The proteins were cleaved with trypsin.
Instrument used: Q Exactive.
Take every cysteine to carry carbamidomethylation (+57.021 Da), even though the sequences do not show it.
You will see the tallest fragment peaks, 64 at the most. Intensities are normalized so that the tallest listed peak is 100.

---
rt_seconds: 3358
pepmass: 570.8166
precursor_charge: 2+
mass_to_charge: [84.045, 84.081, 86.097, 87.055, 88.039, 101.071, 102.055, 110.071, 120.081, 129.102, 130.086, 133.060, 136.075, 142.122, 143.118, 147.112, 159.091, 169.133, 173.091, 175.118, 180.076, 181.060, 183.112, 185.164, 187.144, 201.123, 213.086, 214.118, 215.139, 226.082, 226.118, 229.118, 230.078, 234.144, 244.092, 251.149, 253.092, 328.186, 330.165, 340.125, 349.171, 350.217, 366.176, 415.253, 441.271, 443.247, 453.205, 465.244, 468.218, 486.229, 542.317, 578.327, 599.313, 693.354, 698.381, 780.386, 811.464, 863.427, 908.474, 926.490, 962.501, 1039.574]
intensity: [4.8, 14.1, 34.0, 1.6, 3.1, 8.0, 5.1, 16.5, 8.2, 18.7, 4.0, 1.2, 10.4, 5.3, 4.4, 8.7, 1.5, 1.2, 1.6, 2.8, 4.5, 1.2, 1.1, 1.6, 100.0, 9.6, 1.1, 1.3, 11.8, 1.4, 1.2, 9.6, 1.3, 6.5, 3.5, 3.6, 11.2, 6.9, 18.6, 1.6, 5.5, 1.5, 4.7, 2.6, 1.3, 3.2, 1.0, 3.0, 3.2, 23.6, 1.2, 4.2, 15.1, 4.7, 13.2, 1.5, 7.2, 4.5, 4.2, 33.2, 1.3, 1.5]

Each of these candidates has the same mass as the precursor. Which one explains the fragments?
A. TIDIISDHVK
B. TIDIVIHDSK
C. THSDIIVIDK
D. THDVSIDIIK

B. For the b and y ions, the match counts are 8 for A, 13 for B, 2 for C and 3 for D.

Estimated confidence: 0.99
Labelled peaks: 84.081 [imm K-NH3], 86.097 [imm L/I], 88.039 [imm D], 110.071 [imm H], 129.102 [y1-H2O], 130.086 [y1-NH3], 147.112 [y1], 187.144 [a2], 201.123 [int. ID-CO], 215.139 [b2], 229.118 [int. ID], 234.144 [y2], 251.149 [int. IH], 253.092 [int. HD], 328.186 [int. DIV], 330.165 [b3], 340.125 [int. HDS], 349.171 [y3], 350.217 [int. VIH], 366.176 [int. IHD], 415.253 [a4], 441.271 [int. IDIV], 443.247 [b4], 453.205 [int. IHDS], 465.244 [int. VIHD], 468.218 [y4-H2O], 486.229 [y4], 542.317 [b5], 599.313 [y5], 698.381 [y6], 811.464 [y7], 908.474 [y8-H2O], 926.490 [y8], 1039.574 [y9]